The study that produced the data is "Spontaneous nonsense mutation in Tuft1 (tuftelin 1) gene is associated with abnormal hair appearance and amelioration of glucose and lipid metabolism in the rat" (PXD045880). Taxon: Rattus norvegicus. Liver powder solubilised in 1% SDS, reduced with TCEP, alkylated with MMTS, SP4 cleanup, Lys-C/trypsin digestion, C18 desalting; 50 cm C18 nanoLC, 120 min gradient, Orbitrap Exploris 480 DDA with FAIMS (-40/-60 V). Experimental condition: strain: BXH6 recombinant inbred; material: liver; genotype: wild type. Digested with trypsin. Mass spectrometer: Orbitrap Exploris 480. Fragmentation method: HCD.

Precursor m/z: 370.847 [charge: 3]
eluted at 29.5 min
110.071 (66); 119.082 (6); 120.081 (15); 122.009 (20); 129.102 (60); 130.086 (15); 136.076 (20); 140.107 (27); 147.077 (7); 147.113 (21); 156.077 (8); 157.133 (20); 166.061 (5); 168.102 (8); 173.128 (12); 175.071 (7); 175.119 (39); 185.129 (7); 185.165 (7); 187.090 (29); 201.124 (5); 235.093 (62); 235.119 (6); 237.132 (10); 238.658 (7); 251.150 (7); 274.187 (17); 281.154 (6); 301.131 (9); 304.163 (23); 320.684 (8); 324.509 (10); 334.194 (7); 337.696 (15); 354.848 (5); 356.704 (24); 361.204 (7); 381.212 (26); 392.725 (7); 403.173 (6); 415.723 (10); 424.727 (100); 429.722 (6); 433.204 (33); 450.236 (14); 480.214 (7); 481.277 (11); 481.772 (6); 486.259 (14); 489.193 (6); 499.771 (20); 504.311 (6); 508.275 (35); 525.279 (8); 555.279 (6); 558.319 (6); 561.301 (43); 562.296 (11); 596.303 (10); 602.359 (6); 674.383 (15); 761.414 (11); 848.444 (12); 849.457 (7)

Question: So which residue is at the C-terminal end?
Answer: R, arginine.

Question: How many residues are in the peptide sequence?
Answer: 9 residues.

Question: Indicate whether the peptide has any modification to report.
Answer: Yes, the peptide is modified: methylthio (MMTS) blocking on C1.

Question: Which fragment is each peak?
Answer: y1+ = 175.119; y2+ = 304.163; y3+ = 433.204; y4+ = 561.301; y4++ = 281.154; y5+ = 674.383; y5++ = 337.696; y6+ = 761.414; y6++ = 381.212; y7+ = 848.444; y7++ = 424.727; y7-H2O++ = 415.723; a1+ = 122.009; a2+ = 235.093

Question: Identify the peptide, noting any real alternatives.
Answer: C[Methylthio]LSSLKEER [confident, 99%]

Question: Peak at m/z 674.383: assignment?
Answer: The annotation at m/z 674.383 is y5+, which stands for the last 5 residues (LKEER), charge 1+.

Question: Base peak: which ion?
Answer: mz=424.727; ion=y7++; description=the last 7 residues (SSLKEER), charge 2+

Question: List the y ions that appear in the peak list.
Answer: y1, y2, y3, y4, y5, y6 and y7.

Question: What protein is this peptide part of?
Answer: 6-phosphogluconate dehydrogenase, decarboxylating (Pgd, P85968), residues 289 to 297 (shared; other genes: 1).